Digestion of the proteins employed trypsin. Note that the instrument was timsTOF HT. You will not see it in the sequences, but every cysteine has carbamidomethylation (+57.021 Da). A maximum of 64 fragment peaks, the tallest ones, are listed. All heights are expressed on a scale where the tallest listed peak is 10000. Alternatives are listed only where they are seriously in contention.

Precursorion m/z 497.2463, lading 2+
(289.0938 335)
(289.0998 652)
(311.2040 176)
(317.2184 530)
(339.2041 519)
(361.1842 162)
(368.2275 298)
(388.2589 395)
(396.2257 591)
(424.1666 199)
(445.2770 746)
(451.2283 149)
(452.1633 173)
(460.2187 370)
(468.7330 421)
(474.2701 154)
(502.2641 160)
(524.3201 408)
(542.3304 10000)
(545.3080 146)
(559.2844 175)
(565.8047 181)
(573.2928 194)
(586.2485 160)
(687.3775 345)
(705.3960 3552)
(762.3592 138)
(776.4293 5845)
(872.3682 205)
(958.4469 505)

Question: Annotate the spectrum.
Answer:
317.2184	y3 +LGK
388.2589	y4 +A
445.2770	y5 +G
542.3304	y6 +P
705.3960	y7 +Y
776.4293	y8 +A
468.7330	y9++ +C
289.0938	b3 +GCA
452.1633	b4 +Y
460.2187	y9-NH3++
424.1666	a4
339.2041	internal PGAL
396.2257	internal PGALG

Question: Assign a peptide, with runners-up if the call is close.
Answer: GCAYPGALGK [0.99]

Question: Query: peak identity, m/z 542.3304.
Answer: m/z 542.3304 is y6: the last 6 residues (PGALGK), charge 1+.

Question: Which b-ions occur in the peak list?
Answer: b3 and b4.

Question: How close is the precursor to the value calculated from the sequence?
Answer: Error +3.1 ppm vs. calculated m/z 497.2448.

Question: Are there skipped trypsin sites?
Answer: Zero missed sites.